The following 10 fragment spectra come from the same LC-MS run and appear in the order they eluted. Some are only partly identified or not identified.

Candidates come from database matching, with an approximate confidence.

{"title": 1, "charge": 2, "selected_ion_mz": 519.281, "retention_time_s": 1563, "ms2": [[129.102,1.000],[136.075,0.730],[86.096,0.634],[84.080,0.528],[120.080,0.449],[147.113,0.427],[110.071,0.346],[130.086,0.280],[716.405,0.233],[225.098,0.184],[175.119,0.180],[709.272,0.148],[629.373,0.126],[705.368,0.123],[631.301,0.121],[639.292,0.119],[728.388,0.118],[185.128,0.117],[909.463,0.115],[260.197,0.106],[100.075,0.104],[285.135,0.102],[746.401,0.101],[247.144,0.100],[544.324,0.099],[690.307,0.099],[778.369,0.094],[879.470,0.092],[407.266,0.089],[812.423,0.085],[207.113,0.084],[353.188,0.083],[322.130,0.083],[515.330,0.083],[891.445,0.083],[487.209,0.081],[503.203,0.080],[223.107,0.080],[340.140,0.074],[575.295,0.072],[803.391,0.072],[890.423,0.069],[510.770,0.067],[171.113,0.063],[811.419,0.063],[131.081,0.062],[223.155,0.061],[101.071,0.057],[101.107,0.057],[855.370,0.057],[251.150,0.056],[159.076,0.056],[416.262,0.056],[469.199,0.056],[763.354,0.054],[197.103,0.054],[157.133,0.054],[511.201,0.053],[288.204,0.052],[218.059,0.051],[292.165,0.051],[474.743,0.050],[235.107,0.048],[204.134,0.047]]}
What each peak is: {"K-NH3 immonium": 84.080, "L/I immonium": 86.096, "a1": 101.107, "H immonium": 110.071, "F immonium": 120.080, "y1-H2O": 129.102, "y1-NH3": 130.086, "Y immonium": 136.075, "y1": 147.113, "y2": 260.197, "internal-HF": 285.135, "b2": 292.165, "internal-W[+15.9949]H": 340.140, "y3": 407.266, "internal-W[+15.9949]HF": 487.209, "internal-YW[+15.9949]H": 503.203, "precursor-NH3^2+": 510.770, "y4": 544.324, "b4": 631.301, "y5": 746.401, "b5": 778.369, "b6": 891.445, "y6": 909.463}
Suggested sequence: KYW[+15.9949]HFIK [0.90]
Cleavages seen: 6 of 6
Order not fixed by the main ion series: none

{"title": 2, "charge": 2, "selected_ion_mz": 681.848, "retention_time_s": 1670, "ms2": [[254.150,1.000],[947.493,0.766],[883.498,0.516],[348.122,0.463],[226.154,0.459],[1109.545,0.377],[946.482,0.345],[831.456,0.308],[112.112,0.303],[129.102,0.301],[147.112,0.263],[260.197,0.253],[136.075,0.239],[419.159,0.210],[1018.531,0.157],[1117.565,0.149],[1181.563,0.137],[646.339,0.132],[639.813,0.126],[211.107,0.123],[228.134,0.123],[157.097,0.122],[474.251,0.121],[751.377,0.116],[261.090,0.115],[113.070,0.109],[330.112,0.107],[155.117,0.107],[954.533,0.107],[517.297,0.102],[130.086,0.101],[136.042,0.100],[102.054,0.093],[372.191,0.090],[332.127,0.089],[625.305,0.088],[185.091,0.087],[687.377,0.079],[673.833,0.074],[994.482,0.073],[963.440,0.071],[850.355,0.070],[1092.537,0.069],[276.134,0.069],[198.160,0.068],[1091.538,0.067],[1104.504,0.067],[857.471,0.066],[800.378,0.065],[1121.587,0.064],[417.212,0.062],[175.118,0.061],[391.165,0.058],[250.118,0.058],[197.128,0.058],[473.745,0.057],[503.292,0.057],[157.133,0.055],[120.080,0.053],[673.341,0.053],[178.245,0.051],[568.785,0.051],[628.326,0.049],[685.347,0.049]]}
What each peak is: {"y1": 175.118, "y8-NH3^2+": 417.212, "y9^2+": 474.251, "y5": 503.292, "y7-CH4SO": 687.377, "y7": 751.377, "y9-CH4SO": 883.498, "y9": 947.493, "y10-CH4SO": 954.533, "y10": 1018.531}
Suggested sequence: NPMAPVTM[+15.9949]GLASR selected as M+2 [0.50]; else anything else [0.50]

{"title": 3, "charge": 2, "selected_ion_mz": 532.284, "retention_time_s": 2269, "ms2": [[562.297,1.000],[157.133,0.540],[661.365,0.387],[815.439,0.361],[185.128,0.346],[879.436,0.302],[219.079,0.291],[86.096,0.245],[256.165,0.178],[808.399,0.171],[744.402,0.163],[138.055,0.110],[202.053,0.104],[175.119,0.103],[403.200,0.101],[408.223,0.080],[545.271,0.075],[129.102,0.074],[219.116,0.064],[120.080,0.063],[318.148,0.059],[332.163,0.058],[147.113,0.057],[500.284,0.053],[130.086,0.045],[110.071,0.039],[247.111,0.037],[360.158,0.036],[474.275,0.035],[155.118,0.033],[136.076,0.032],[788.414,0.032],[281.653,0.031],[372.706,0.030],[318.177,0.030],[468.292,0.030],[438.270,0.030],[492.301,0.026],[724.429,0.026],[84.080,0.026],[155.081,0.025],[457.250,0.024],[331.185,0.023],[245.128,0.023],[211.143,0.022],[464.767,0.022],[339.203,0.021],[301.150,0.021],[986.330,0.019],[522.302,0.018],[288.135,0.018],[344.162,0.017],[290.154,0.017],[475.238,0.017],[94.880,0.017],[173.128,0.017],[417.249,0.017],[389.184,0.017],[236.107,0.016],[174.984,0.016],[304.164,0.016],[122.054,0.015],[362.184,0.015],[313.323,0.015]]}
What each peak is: {"L/I immonium": 86.096, "F immonium": 120.080, "a2": 157.133, "y1": 175.119, "b2": 185.128, "internal-AM[+15.9949]": 219.079, "internal-M[+15.9949]V-CO": 219.116, "internal-PF": 245.128, "internal-M[+15.9949]V": 247.111, "b3": 256.165, "y4^2+": 281.653, "y2-NH3": 301.150, "internal-AM[+15.9949]V": 318.148, "y2": 318.177, "y5^2+": 331.185, "internal-LAM[+15.9949]": 332.163, "b4-CH4SO": 339.203, "internal-M[+15.9949]VP": 344.162, "b4": 403.200, "b5-CH4SO": 438.270, "precursor-CH4SO^2+": 500.284, "y4-NH3": 545.271, "y4": 562.297, "y5": 661.365, "y6-CH4SO": 744.402, "y6": 808.399, "y7-CH4SO": 815.439, "y7": 879.436}
Suggested sequence: ALAM[+15.9949]VPFE[+14.0157]R [0.90]
Cleavages seen: 6 of 8
Order not fixed by the main ion series: A1-L2, P6-F7

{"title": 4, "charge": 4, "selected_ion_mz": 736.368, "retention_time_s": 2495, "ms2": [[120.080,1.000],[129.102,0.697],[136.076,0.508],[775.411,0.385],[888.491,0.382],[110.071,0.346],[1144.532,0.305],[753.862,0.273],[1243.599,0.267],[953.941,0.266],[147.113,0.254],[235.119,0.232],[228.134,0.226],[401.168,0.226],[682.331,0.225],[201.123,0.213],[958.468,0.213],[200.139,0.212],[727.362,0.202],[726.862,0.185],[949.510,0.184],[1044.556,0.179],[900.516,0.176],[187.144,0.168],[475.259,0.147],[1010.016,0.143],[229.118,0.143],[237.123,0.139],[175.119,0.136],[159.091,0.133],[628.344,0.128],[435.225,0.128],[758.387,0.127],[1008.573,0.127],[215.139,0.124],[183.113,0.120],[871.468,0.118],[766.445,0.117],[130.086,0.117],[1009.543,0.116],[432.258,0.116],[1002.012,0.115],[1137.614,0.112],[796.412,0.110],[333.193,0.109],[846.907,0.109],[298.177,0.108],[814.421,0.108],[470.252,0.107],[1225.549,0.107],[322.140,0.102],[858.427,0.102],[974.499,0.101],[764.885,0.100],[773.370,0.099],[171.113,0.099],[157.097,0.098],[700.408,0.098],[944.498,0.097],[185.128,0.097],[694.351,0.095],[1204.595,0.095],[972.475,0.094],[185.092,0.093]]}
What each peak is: {"H immonium": 110.071, "F immonium": 120.080, "y1-H2O": 129.102, "y1-NH3": 130.086, "Y immonium": 136.076, "y1": 147.113, "internal-PS-CO": 157.097, "W immonium": 159.091, "internal-LS-H2O": 183.113, "internal-PS": 185.092, "internal-NL-CO": 200.139, "internal-LS": 201.123, "internal-NL": 228.134, "internal-PH": 235.119, "y2": 333.193, "internal-PSTD": 401.168, "y3": 470.252, "b6": 628.344, "y5": 682.331, "y12^2+": 753.862, "b7-NH3": 758.387, "b7": 775.411, "b8-NH3": 871.468, "b8": 888.491, "y16^2+": 953.941}
Suggested sequence: KNNLSAFIFPSTDPHQGEYIPDHWK selected as M+1 [0.90]
Cleavages seen: 9 of 24
Order not fixed by the main ion series: K1-A6, P10-D13, P14-I20, P21-D22

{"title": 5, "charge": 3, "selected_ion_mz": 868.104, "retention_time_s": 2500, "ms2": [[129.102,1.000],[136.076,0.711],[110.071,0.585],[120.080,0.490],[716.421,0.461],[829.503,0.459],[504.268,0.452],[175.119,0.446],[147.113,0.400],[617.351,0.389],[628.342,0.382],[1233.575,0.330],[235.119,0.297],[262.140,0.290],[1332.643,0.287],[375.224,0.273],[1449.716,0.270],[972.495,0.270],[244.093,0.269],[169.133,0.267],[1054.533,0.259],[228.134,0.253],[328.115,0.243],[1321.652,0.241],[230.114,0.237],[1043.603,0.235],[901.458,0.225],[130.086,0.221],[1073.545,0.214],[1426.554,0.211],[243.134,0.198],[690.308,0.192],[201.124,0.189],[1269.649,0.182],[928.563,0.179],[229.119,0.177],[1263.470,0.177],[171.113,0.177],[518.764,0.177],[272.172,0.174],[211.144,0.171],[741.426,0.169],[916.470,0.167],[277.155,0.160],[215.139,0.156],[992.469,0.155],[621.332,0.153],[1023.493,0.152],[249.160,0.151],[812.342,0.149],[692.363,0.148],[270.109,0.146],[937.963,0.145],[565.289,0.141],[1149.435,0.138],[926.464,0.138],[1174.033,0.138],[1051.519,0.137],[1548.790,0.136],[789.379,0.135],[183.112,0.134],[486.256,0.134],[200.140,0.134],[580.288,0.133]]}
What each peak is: {"H immonium": 110.071, "F immonium": 120.080, "y1-H2O": 129.102, "y1-NH3": 130.086, "y1": 147.113, "b2-NH3": 211.144, "internal-VGA": 228.134, "internal-GAD": 244.093, "y2": 262.140, "y3": 375.224, "y4-H2O": 486.256, "y4": 504.268, "b9-H2O^2+": 518.764, "y5": 617.351, "internal-PSEFTQ": 690.308, "y6": 716.421, "y7": 829.503, "b8": 926.464, "y8": 928.563, "y9": 1043.603, "b9": 1054.533, "y11": 1321.652, "y13": 1449.716, "y14": 1548.790}
Suggested sequence: VKHPSEFTQVGADM[+31.9898]DVIVLEIDK [0.90]
Cleavages seen: 13 of 22
Order not fixed by the main ion series: V1-T8, G11-A12, D13-M14

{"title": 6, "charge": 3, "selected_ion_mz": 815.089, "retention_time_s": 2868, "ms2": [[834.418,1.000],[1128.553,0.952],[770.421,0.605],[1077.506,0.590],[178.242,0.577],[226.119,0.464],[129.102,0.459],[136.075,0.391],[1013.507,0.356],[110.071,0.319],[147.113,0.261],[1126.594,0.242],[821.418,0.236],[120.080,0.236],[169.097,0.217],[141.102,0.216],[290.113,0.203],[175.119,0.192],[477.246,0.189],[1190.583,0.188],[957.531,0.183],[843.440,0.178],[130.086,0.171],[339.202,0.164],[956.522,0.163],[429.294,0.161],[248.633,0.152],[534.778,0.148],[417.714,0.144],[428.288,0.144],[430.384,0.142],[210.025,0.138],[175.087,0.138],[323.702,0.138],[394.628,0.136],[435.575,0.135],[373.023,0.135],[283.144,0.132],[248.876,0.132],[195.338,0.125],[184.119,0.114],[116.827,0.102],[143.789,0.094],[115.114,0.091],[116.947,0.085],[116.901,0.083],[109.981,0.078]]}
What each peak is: {"y1-H2O": 129.102, "y1-NH3": 130.086, "a2": 141.102, "y1": 147.113, "b2": 169.097, "internal-PQL": 339.202, "y7^2+": 417.714, "y4": 477.246, "y7-CH4SO": 770.421, "y7": 834.418, "y10-CH4SO": 1013.507, "y10": 1077.506, "y11-CH4SO": 1126.594, "y11": 1190.583}
Suggested sequence: APQLGVGDKLC[+57.0215]LIGADPLM[+15.9949]GSWK selected as M+1 [0.85]; else anything else [0.15]
Cleavages seen: 6 of 22
Order not fixed by the main ion series: A1-P2, Q3-L12, G14-D16, P17-M19, G20-W22

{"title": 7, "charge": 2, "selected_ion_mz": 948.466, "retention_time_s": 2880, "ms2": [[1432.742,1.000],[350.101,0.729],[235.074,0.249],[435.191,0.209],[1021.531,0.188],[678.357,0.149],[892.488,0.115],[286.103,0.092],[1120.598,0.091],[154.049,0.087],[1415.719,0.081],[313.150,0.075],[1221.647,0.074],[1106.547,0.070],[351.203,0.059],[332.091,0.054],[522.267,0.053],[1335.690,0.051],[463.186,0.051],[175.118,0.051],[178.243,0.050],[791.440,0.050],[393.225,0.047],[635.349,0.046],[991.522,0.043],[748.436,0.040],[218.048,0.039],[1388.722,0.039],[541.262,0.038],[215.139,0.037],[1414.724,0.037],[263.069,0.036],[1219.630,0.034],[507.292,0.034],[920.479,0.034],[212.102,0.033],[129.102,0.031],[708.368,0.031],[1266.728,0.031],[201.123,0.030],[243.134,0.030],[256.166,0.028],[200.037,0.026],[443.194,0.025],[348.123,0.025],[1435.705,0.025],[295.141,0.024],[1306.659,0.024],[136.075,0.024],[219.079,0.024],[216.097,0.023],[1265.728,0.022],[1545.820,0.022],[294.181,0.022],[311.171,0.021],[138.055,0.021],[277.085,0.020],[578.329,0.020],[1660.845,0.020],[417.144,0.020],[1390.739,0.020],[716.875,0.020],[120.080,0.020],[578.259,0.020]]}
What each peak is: {"F immonium": 120.080, "y1-H2O": 129.102, "a2": 215.139, "b2": 243.134, "y2": 294.181, "y3": 351.203, "b4-H2O": 443.194, "y5": 507.292, "y6": 578.329, "y7": 635.349, "y8": 748.436, "y10": 920.479, "y11": 991.522, "y12": 1106.547, "y13": 1219.630, "y14": 1306.659, "y15": 1435.705}
Suggested sequence: EIAM[+15.9949]ESIDAGDIGAGVGFK [0.90]
Cleavages seen: 13 of 18
Order not fixed by the main ion series: E1-I2, A3-M4, G10-D11, G15-V16, F18-K19

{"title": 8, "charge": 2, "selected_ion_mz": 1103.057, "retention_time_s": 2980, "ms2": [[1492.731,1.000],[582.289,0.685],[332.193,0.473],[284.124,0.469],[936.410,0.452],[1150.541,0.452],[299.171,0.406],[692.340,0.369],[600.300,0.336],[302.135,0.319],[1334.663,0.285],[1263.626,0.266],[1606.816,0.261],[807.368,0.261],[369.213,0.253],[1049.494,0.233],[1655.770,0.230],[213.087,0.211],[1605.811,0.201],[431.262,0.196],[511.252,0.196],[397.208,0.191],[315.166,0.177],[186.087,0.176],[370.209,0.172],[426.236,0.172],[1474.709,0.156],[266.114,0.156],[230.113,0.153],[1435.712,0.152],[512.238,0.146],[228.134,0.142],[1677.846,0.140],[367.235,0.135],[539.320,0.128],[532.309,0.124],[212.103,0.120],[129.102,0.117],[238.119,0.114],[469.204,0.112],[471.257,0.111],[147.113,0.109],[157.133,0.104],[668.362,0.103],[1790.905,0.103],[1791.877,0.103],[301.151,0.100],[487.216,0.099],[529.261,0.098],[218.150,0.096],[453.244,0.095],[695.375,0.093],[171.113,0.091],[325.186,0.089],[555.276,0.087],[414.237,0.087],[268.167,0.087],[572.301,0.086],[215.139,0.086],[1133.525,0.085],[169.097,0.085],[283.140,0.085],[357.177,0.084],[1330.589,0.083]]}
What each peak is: {"y1-H2O": 129.102, "y1": 147.113, "internal-IG": 171.113, "internal-NA": 186.087, "b2-H2O": 212.103, "b2-NH3": 213.087, "internal-LT": 215.139, "y2": 218.150, "b2": 230.113, "b3-H2O": 283.140, "b3-NH3": 284.124, "b3": 301.151, "y3-NH3": 315.166, "y3": 332.193, "internal-N[+0.9840]AIG": 357.177, "b4-NH3": 397.208, "b4": 414.237, "y4": 431.262, "b5-H2O": 511.252, "b5-NH3": 512.238, "b5": 529.261, "y5": 532.309, "a6": 572.301, "b6-H2O": 582.289, "b6": 600.300, "y6": 692.340, "b7-H2O": 695.375, "y7": 807.368, "y8": 936.410, "y9": 1049.494, "y10-NH3": 1133.525, "y10": 1150.541, "y11": 1263.626, "y12": 1334.663, "y13": 1435.712, "y14-H2O": 1474.709, "y14": 1492.731, "y15": 1605.811, "y15 13C": 1606.816, "y17": 1791.877}
Suggested sequence: QTAIN[+0.9840]AIGTALTIEDC[+57.0215]TVNAK [0.98]
Cleavages seen: 19 of 20
Order not fixed by the main ion series: Q1-T2

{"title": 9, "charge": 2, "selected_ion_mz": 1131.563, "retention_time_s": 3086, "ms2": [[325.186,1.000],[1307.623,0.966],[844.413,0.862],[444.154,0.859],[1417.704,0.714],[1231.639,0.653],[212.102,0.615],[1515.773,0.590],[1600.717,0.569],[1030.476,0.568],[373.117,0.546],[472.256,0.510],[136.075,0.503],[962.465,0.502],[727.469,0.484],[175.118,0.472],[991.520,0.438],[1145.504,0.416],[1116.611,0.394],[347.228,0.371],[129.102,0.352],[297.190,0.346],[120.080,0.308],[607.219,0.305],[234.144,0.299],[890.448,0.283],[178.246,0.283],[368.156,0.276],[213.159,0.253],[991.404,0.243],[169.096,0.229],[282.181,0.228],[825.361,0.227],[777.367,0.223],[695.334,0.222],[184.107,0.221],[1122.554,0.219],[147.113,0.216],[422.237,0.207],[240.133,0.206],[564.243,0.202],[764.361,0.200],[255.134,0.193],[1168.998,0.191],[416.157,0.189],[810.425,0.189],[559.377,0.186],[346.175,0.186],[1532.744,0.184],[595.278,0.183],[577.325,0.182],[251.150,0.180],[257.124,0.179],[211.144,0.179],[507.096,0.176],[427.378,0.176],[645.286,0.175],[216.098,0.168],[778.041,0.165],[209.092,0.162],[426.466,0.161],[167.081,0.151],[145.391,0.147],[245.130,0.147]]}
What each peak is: {"y1": 175.118, "b8": 844.413, "y8": 890.448, "b10": 1030.476, "y10": 1116.611, "precursor-NH3^2+": 1122.554, "b11": 1145.504, "y11": 1231.639, "y13": 1417.704, "y14": 1532.744}
Suggested sequence: SREGTVVDADDLIASMIQNAR selected as M+1 [0.90]
Cleavages seen: 6 of 20
Order not fixed by the main ion series: S1-V7, A9-D10, A14-A20

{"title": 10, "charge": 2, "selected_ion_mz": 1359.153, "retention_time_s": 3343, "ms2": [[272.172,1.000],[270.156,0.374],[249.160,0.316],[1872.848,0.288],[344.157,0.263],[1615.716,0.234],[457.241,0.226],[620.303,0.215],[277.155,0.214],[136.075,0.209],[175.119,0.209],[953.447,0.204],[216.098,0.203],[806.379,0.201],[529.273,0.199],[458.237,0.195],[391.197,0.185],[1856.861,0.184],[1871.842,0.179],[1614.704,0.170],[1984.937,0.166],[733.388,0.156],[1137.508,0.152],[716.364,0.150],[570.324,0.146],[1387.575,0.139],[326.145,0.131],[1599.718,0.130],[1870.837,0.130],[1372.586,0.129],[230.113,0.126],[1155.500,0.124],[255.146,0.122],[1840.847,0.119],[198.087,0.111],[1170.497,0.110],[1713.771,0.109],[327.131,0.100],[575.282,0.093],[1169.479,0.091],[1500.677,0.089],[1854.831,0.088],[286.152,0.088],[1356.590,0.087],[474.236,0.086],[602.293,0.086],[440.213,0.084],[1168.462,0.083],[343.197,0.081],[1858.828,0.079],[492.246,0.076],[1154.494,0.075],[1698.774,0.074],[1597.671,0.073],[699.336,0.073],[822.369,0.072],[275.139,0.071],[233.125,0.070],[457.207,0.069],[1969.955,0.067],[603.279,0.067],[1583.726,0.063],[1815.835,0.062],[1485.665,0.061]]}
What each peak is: {"Y immonium": 136.075, "y1": 175.119, "internal-NT-H2O": 198.087, "internal-NT": 216.098, "internal-TQ": 230.113, "a2": 249.160, "y2-NH3": 255.146, "y2": 272.172, "b2": 277.155, "internal-NTQ-H2O": 326.145, "internal-TQL": 343.197, "internal-NTQ": 344.157, "b3": 391.197, "internal-INTQ": 457.241, "y4": 458.237, "b4-H2O": 474.236, "b4": 492.246, "b5-H2O": 602.293, "b5-NH3": 603.279, "b5": 620.303, "b6-NH3": 716.364, "b6": 733.388, "y14-NH3": 1597.671, "y14": 1614.704, "y14 13C": 1615.716, "y15": 1713.771, "y17": 1871.842, "y17 13C": 1872.848, "y18": 1984.937}
Suggested sequence: YINTQLLGTVNFSN[-17.0265]WFGGYTGEPR [0.55]; else YINTQLLGTVN[-17.0265]FSNWFGGYTGEPR [0.10]; else anything else [0.35]
The fragments leave the site open.

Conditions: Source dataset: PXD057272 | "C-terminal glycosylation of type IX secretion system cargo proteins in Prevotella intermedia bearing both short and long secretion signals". Species sampled: Prevotella intermedia ATCC 25611 = DSM 20706. Experimental condition: strain: ATCC 25611; medium: brain-heart infusion and tryptic soy broth with hemin, vitamin K and cysteine; time: 24 h growth. The protein sample was treated with trypsin for digestion. The measurements were made on Orbitrap Fusion Lumos.